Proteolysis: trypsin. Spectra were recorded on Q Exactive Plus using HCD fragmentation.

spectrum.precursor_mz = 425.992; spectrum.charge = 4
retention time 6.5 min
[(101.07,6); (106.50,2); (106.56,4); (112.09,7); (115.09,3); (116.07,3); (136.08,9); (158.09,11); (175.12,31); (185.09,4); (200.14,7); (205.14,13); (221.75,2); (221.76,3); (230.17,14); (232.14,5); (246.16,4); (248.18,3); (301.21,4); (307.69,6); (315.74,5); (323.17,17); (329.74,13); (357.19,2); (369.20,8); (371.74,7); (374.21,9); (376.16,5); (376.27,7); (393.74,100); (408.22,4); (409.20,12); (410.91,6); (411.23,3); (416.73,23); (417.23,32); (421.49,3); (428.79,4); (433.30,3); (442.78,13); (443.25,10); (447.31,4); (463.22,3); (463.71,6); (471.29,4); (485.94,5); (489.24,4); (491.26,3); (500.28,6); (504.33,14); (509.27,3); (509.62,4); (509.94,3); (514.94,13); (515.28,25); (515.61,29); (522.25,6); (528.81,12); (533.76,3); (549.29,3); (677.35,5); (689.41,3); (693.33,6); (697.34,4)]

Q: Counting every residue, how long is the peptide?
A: The peptide is 11 residues long.

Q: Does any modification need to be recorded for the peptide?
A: Yes, the peptide carries a TMT 6/10/11-plex tag on the N-terminus and a TMT 6/10/11-plex tag on K2.

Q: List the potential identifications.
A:
1. (tmt)-AK(tmt)PEGDRDQAR, probability 0.99

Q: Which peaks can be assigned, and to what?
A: 101.07 (Q immonium); 112.09 (R-NH3 immonium); 158.09 (y1-NH3); 175.12 (y1); 230.17 (tag ion); 246.16 (y2); 301.21 (b1); 323.17 (y5^2+); 329.74 (b2^2+); 357.19 (y3-NH3); 374.21 (y3); 409.20 (y7^2+); 421.49 (parent-H2O^4+); 442.78 (b4^2+); 443.25 (b8^3+); 471.29 (b5^2+); 485.94 (b9^3+); 489.24 (y4); 509.62 (b10^3+); 522.25 (y9^2+); 528.81 (b6^2+)